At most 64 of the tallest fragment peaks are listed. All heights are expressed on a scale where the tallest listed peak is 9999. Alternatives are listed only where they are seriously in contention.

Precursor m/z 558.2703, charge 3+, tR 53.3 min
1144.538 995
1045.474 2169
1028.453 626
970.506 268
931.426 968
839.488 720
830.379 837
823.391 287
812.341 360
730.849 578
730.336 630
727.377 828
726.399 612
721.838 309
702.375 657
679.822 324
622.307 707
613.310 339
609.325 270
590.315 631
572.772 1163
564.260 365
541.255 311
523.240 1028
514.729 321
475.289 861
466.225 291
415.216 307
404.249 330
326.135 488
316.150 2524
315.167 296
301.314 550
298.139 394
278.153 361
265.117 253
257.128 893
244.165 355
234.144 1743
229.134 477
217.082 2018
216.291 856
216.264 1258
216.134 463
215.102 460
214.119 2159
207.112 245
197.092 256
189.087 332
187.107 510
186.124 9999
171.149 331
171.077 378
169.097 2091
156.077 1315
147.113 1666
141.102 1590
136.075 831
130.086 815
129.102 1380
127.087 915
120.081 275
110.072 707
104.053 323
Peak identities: 110.072 -> imm(H); 129.102 -> y1-H2O; 130.086 -> y1-NH3; 147.113 -> y1; 186.124 -> a2; 187.107 -> internal-DV-CO; 189.087 -> internal-TD-CO; 197.092 -> b2-NH3; 214.119 -> b2; 215.102 -> internal-DV; 216.134 -> y2-H2O; 217.082 -> internal-TD; 234.144 -> y2; 298.139 -> b3-NH3; 315.167 -> b3; 316.150 -> internal-VTD; 404.249 -> y4; 415.216 -> internal-VTDV; 475.289 -> y5; 514.729 -> y10-NH3²⁺; 523.240 -> y10²⁺; 564.260 -> y11-NH3²⁺; 572.772 -> y11²⁺; 590.315 -> y6; 613.310 -> y12-H2O²⁺; 622.307 -> y12²⁺; 679.822 -> y13²⁺; 721.838 -> y14-NH3²⁺; 727.377 -> y7; 830.379 -> y8; 931.426 -> y9; 1028.453 -> y10-NH3; 1045.474 -> y10; 1144.538 -> y11
Peptide: NVTDVVNTCHDAGISK
Estimated probability: 0.99
Chemical formula: C68H113N21O26S; Calculated monoisotopic mass: 1671.7886 Da; Intensity explained: 67%; From protein: RNA-splicing ligase RtcB homolog (Rtcb, Q99LF4); Residues: 477-492; Precursor neutral mass: 1671.789 Da; Residues whose order the peaks leave open: N1-V2, G13-I14

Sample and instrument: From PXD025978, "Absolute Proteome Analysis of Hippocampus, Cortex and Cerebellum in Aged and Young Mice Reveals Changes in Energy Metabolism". Organism of origin: Mus musculus. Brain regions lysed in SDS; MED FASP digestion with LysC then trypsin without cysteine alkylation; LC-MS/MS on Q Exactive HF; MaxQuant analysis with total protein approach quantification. Sample conditions: strain: C57BL/10J; extract: SDS lysate, MED FASP LysC and trypsin digest. Enzymatic digestion was performed using trypsin. Mass spectrometer: Q Exactive HF. Fragmentation method: HCD.